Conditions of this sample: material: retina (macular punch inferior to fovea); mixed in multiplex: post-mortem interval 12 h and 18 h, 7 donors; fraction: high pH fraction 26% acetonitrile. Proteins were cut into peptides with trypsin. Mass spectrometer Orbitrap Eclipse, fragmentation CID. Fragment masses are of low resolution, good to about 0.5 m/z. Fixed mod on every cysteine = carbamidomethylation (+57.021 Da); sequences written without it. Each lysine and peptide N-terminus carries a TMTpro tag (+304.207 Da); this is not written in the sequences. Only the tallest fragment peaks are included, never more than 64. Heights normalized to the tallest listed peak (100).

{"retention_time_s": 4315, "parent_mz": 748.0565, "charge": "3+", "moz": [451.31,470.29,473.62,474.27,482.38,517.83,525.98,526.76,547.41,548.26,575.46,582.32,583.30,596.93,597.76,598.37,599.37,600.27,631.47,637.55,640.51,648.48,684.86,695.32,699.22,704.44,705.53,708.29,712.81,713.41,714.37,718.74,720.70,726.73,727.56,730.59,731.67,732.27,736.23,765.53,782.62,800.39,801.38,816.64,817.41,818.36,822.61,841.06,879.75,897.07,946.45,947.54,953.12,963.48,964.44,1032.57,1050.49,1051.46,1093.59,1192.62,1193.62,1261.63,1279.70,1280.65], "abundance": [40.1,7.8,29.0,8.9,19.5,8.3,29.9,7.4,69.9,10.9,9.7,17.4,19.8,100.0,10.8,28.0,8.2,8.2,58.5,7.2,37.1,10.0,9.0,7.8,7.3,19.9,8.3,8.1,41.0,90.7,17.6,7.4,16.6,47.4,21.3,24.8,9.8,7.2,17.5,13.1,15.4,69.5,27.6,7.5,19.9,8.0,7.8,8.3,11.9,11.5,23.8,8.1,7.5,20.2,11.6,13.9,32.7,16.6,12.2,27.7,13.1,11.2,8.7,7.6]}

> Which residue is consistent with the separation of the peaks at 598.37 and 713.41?
Observed difference: 115.04. Matching residue: aspartate (D). Residue mass: 115.03.

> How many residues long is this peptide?
Number of residues: 14.

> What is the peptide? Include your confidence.
NEGVIEFVSYSDM[Oxidation]K (confidence 0.99)

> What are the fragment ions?
451.31 y1, 482.38 y5^2, 525.98 y6^2, 547.41 b7^2, 575.46 y7^2, 596.93 b8^2, 598.37 y2, 599.37 y2 M+1, 631.47 b9-H2O^2, 640.51 b9^2, 695.32 y3-H2O, 704.44 b4 or y9-H2O^2, 713.41 y3, 714.37 y3 M+1, 765.53 b11^2, 800.39 y4, 801.38 y4 M+1, 817.41 b5, 818.36 b5 M+1, 946.45 b6 or y5-NH3, 963.48 y5, 964.44 y5 M+1, 1050.49 y6, 1051.46 y6 M+1, 1093.59 b7, 1192.62 b8, 1193.62 b8 M+1, 1261.63 b9-H2O, 1279.70 b9, 1280.65 b9 M+1

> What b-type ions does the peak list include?
b5, b7, b8, b9 and b11.